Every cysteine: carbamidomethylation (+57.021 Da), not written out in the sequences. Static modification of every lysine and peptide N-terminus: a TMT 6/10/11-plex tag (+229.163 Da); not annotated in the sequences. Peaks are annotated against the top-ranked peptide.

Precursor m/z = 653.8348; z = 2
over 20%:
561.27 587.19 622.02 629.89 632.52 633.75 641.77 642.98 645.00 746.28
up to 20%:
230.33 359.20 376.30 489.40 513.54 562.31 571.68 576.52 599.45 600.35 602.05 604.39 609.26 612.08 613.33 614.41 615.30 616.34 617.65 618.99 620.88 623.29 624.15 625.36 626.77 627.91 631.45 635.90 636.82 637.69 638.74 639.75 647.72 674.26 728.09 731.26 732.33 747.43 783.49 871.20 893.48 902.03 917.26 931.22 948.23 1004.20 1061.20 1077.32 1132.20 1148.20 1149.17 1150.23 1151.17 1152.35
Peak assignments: 746.28 (y7); 948.23 (y9 +SD); 359.20 (b1 +E); 561.27 (b3 +SD); 674.26 (b4 +I); 731.26 (b5 +G); 917.26 (b6 +W); 1004.20 (b7 +S); 615.30 (y6-H2O); 645.00 (precursor-H2O^2); 562.31 (b3 isotope); 732.33 (b5 isotope); 747.43 (y7 isotope)
Peptide matches: {"ESDIGWSGAR": 0.99}
Monoisotopic mass: 1305.6516 Da
Mass error: +2.6 ppm
Bonds covered: 6 of 9
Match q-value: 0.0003
Residues whose order the peaks leave open: S2-D3, G8-R10

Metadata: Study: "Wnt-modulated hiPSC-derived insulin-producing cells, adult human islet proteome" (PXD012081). The analysed material came from Homo sapiens. Sample conditions: run type: fraction series; material: hiPSC-derived pancreatic endocrine cells and adult pancreatic islets (mixed in TMT pool); extract: basic pH reversed-phase peptide fraction. The peptides come from proteins digested with trypsin. Fragmentation was carried out by CID, with Orbitrap Fusion as the instrument. Low-resolution MS/MS; allow 0.5 m/z on fragment masses.